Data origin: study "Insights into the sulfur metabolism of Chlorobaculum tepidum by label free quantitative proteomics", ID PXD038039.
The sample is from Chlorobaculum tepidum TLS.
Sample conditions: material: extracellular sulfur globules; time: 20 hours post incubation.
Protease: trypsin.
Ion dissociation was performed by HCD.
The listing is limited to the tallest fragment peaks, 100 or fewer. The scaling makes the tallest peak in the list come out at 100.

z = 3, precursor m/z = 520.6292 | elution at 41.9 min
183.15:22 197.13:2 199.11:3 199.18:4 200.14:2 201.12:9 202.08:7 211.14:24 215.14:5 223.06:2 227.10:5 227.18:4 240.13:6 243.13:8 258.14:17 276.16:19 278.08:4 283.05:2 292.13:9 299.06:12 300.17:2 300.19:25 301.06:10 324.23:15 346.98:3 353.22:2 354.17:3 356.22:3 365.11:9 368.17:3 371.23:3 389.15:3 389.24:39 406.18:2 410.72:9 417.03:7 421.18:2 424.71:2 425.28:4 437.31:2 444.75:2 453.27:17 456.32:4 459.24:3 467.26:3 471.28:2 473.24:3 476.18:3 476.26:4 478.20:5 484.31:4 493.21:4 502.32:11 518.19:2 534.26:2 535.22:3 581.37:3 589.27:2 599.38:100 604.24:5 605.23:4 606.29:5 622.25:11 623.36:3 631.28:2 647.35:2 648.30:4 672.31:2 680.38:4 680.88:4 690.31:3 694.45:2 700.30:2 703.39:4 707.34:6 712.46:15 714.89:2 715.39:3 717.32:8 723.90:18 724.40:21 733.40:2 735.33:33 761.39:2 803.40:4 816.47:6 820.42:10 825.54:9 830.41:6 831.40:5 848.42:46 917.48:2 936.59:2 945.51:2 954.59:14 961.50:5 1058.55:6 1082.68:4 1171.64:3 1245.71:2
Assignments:
| m/z | ion |
|---|---|
| 183.15 | internal-LP-CO |
| 199.18 | internal-LL-CO |
| 201.12 | b2+ |
| 202.08 | internal-SN |
| 211.14 | internal-LP |
| 215.14 | internal-EL-CO |
| 227.18 | internal-LL |
| 243.13 | internal-EL |
| 258.14 | y2-H2O+ |
| 276.16 | y2+ |
| 278.08 | internal-NM[Dioxidation] |
| 292.13 | internal-M[Dioxidation]K |
| 300.19 | y5++ |
| 324.23 | internal-LLP |
| 356.22 | internal-ELL |
| 365.11 | internal-SNM[Dioxidation] |
| 368.17 | b6++ |
| 371.23 | y3-H2O+ |
| 389.24 | y3+ |
| 406.18 | internal-NM[Dioxidation]K |
| 421.18 | internal-M[Dioxidation]KE |
| 424.71 | b7++ |
| 437.31 | internal-LLPI |
| 453.27 | internal-ELLP |
| 478.20 | b4+ |
| 484.31 | y4-H2O+ |
| 493.21 | internal-SNM[Dioxidation]K |
| 502.32 | y4+ |
| 534.26 | internal-M[Dioxidation]KEL |
| 535.22 | internal-NM[Dioxidation]KE |
| 581.37 | y5-H2O+ |
| 589.27 | b5-NH3+ |
| 599.38 | y5+ |
| 606.29 | b5+ |
| 623.36 | y10++ |
| 680.38 | y11++ |
| 680.88 | y11++ 13C |
| 694.45 | y6-H2O+ |
| 707.34 | a6+ |
| 712.46 | y6+ |
| 714.89 | y12-H2O++ |
| 715.39 | y12-NH3++ |
| 717.32 | b6-H2O+ |
| 723.90 | y12++ |
| 724.40 | y12++ 13C |
| 735.33 | b6+ |
| 820.42 | a7+ |
| 825.54 | y7+ |
| 830.41 | b7-H2O+ |
| 831.40 | b7-NH3+ |
| 848.42 | b7+ |
| 954.59 | y8+ |
| 961.50 | b8+ |
| 1058.55 | b9+ |
| 1082.68 | y9+ |
| 1171.64 | b10+ |
| 1245.71 | y10+ |
Assignment: ISNM[Dioxidation]KELLPILEK
Certainty: 90%
Also possible: -
Modifications: dioxidation on M4
Elemental formula: C69H122N16O22S
Calculated monoisotopic mass: 1558.8640 Da
Precursor error: +1.1 ppm
Backbone bonds with an ion: 11 of 12
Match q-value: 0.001
Organism: Chlorobaculum tepidum
Measured neutral mass: 1558.866 Da
Order not fixed by the main ion series: E12-K13